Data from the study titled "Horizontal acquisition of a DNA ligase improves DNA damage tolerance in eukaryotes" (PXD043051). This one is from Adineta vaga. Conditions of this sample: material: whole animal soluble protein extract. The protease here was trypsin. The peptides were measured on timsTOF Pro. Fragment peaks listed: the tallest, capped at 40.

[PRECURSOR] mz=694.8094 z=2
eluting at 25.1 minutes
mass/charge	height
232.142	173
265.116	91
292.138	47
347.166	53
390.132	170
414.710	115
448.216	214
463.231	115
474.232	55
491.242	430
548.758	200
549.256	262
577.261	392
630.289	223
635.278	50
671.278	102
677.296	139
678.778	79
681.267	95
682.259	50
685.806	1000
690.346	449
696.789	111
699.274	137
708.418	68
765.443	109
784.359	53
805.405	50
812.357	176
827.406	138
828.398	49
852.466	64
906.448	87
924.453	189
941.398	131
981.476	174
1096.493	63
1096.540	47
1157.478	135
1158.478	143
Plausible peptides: not identified
Precursor neutral mass: 1387.604 Da